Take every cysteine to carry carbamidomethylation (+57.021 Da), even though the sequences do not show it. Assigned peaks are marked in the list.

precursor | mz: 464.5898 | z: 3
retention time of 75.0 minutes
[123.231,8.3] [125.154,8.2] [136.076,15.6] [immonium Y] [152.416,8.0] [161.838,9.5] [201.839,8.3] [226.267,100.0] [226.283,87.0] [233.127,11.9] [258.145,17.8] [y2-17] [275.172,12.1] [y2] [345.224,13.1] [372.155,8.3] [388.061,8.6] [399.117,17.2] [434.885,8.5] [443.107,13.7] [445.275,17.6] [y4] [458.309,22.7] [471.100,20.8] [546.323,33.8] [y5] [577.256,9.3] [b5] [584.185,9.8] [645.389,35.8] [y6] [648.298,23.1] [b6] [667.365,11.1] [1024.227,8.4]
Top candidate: YIDANAVVTGLQK
Reliability: confident
Modifications: none | Elemental formula: C62H102N16O20 | Theoretical neutral mass: 1390.7456 Da | Precursor mass error: +1.4 ppm | Share of listed intensity explained: 30% | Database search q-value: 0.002 | Protein's organism: Chlamydomonas reinhardtii

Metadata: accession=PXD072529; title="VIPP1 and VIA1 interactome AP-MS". The study covers Synechocystis sp. PCC 6803 and Chlamydomonas reinhardtii. Conditions of this sample: extract: co-immunoprecipitation eluate, in-gel trypsin digest. The enzyme used for digestion was trypsin. MS2 fragmentation method: HCD.